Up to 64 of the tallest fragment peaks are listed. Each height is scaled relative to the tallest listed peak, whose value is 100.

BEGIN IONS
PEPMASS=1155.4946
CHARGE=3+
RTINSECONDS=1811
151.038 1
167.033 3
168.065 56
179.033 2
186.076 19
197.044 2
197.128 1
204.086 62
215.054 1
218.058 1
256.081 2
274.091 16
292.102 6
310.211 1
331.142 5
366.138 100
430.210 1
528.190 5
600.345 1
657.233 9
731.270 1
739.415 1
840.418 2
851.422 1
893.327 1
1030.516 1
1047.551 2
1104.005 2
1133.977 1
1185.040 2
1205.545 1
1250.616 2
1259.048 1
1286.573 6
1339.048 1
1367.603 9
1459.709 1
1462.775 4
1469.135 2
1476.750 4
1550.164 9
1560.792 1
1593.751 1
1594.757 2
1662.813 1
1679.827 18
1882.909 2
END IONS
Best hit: C[Carbamidomethyl]GLVPVLAENYNK carrying about 1988 Da of N-glycan of unsettled composition
Confidence: 0.90
Lower-ranked matches: none in contention
Precursor neutral mass: 3463.462 Da
Peak identities: 851.42 [y7], 1047.55 [y9 +PV], 218.06 [b2 +C[Carbamidomethyl]G], 331.14 [b3 +L], 430.21 [b4 +V], 739.42 [b7 +PVL], 1030.52 [y9-NH3], 168.07 [oxonium HexNAc-2H2O], 186.08 [oxonium HexNAc-H2O], 204.09 [oxonium HexNAc], 366.14 [oxonium HexHexNAc], 528.19 [oxonium Hex2HexNAc], 840.42 [Y1^2], 1104.01 [Y4^2], 1185.04 [Y5^2], 1476.75 [Y0], 1679.83 [Y1], 1882.91 [Y2], 197.13 [int. VP], 310.21 [int. LVP]

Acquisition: Sample conditions: material: plasma. Enzymatic digestion was performed using trypsin. MS/MS fragmentation: HCD.